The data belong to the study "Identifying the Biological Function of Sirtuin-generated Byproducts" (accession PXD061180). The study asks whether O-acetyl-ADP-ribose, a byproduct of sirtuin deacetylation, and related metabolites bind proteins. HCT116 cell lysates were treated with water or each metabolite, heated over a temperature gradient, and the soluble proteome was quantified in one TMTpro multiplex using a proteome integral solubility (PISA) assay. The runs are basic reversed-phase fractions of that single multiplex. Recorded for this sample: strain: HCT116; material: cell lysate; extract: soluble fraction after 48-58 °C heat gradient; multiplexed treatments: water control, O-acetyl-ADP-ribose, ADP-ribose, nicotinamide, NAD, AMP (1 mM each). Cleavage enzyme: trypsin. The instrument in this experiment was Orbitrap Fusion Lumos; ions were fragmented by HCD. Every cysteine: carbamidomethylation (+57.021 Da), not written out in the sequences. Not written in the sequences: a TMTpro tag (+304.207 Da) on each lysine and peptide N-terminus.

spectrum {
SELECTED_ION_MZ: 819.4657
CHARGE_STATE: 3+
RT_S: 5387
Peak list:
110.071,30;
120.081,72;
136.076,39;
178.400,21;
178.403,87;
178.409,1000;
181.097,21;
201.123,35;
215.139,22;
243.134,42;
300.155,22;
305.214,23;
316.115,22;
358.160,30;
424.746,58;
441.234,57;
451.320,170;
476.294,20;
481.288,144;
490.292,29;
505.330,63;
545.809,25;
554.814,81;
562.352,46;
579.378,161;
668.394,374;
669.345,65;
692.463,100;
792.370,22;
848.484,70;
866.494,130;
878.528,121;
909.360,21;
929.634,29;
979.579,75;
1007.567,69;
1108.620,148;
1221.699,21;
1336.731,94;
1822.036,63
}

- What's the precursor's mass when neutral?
  (m/z − 1.00728) × 3 = 2455.375 Da.

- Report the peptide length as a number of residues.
  16 residues in total.

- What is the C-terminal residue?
  K (lysine).

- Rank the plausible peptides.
  SIYPTLEIDIEGELQK
Match confidence: very strong, 99%

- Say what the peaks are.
  668.39 b3, 451.32 y1, 579.38 y2, 1108.62 b7, 866.49 b5, 878.53 y5, 692.46 y3, 1336.73 b9, 979.58 b6, 848.48 b5-H2O, 1007.57 y6, 669.35 internal PTLEID, 505.33 b2, 441.23 internal PTLE, 562.35 y2-NH3, 243.13 internal LE, 136.08 imm. Y, 358.16 internal EID, 305.21 whole tag, 316.12 internal EGE, 300.16 internal IEG, 215.14 internal TL, 1221.70 b8

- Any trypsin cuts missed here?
  No missed cleavages.